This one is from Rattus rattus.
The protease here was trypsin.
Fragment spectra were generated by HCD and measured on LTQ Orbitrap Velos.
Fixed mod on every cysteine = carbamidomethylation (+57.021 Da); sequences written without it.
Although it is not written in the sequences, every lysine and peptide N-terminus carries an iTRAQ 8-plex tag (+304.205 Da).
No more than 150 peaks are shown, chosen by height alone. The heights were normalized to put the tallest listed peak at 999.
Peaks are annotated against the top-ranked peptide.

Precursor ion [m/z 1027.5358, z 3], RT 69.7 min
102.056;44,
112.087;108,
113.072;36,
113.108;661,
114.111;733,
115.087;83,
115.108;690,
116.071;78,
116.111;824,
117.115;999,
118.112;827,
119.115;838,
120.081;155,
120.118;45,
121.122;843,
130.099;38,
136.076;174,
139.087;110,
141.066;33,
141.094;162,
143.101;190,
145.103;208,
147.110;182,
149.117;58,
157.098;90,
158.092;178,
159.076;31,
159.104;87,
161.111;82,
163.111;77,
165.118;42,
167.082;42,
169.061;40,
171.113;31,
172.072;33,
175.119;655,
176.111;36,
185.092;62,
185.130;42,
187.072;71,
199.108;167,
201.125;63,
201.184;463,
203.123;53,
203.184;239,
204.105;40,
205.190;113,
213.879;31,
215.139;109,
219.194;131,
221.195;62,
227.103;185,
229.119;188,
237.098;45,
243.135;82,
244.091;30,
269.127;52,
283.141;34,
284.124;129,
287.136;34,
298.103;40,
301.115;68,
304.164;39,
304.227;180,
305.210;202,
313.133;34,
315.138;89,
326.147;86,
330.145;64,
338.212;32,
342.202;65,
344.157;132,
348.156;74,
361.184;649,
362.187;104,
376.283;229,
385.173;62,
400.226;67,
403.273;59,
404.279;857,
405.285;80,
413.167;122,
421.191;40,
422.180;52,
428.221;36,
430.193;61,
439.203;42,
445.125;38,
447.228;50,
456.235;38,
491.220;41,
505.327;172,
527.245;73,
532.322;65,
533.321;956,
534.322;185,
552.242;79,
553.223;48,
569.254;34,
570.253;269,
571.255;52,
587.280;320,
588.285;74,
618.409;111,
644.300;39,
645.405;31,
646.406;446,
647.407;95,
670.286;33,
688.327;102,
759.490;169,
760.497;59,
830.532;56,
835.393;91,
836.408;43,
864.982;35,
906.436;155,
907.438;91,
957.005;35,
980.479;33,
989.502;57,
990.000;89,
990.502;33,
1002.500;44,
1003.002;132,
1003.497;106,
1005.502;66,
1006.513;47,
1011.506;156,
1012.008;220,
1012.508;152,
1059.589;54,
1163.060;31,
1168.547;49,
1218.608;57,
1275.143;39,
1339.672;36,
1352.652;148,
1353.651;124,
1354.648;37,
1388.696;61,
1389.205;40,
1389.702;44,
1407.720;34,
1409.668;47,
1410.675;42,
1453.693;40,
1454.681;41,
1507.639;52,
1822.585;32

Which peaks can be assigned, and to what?
175.119 y1 +R
304.164 y2 +E
361.184 y3 +G
587.280 y5 +PE
688.327 y6 +T
835.393 y7 +F
906.436 y8 +A
1005.502 y9 +V
1168.547 y10 +Y
1352.652 y12 +PS
1453.693 y13 +T
1011.506 y18^2
404.279 b1 +V
533.321 b2 +E
646.406 b3 +I
759.490 b4 +I
830.532 b5 +A
1059.589 b7 +ND
864.982 b13^2
158.092 y1-NH3
287.136 y2-NH3
344.157 y3-NH3
237.098 y4-NH3^2
570.253 y5-NH3
1002.500 y18-H2O^2
1003.002 y18-NH3^2
376.283 a1
505.327 a2
618.409 a3
157.098 internal PS-CO
159.076 internal EG-CO
167.082 internal PS-H2O
169.061 internal EG-H2O
171.113 internal VA
172.072 internal GN
185.092 internal PS
185.130 internal IA
187.072 internal EG
199.108 internal TP
215.139 internal IT
227.103 internal PE
243.135 internal EI
244.091 internal DQ
284.124 internal PEG
301.115 internal AND
330.145 internal PSY-H2O
348.156 internal PSY
385.173 internal TPEG
413.167 internal PEGE
447.228 internal PSYV
456.235 internal QGNR
102.056 imm. E
112.087 imm. R-NH3
136.076 imm. Y
305.210 intact tag
113.108 reporter
114.111 reporter
115.108 reporter
116.111 reporter
117.115 reporter
118.112 reporter
119.115 reporter
120.118 reporter
121.122 reporter
362.187 y3 iso1
405.285 b1 iso1
534.322 b2 iso1
571.255 y5-NH3 iso1
588.285 y5 iso1
647.407 b3 iso1
760.497 b4 iso1
836.408 y7 iso1
907.438 y8 iso1
1003.497 y18-NH3^2 iso1
1006.513 y9 iso1
1012.008 y18^2 iso1
1012.508 y18^2 iso2
1353.651 y12 iso1
1354.648 y12 iso2
1454.681 y13 iso1

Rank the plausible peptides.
{"VEIIANDQGNRITPSYVAFTPEGER": "99%"}

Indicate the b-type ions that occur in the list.
b1, b2, b3, b4, b5, b7 and b13.

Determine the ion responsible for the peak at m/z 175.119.
m/z 175.119, ion y1, the last residue (R), charge 1+.

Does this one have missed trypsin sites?
The sequence shows 1: after R11.